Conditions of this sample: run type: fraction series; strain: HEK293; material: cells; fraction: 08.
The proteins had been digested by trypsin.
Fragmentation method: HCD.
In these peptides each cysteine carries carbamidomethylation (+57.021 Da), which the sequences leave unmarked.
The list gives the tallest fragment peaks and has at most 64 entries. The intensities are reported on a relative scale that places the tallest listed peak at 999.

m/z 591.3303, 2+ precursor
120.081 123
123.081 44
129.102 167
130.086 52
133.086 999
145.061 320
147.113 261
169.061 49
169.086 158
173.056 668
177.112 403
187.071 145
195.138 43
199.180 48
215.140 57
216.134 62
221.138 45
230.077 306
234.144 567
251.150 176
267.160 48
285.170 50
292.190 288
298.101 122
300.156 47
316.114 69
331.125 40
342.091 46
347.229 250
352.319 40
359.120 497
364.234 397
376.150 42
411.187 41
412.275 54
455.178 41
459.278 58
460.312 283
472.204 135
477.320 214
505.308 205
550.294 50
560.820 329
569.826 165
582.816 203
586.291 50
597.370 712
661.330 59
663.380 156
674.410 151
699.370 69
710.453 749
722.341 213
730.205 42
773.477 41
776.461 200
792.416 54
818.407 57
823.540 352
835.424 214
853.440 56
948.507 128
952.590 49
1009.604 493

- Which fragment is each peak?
  147.113 [y1 +K]; 234.144 [y2 +S]; 347.229 [y3 +I]; 460.312 [y4 +L]; 597.370 [y5 +H]; 710.453 [y6 +I]; 823.540 [y7 +I]; 412.275 [y7++]; 952.590 [y8 +E]; 1009.604 [y9 +G]; 505.308 [y9++]; 173.056 [b1 +(+43.01)-E]; 230.077 [b2 +G]; 359.120 [b3 +E]; 472.204 [b4 +I]; 722.341 [b6 +IH]; 835.424 [b7 +L]; 948.507 [b8 +I]; 129.102 [y1-H2O]; 130.086 [y1-NH3]; 216.134 [y2-H2O]; 145.061 [a1]; 331.125 [a3]; 582.816 [p-NH3++]; 169.061 [int GE-H2O]; 187.071 [int GE]; 251.150 [int IH]; 300.156 [int GEI]; 364.234 [int IIH]; 477.320 [int IIHL]

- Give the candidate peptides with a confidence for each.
  (+43.01)-EGEIIHLISK [0.99]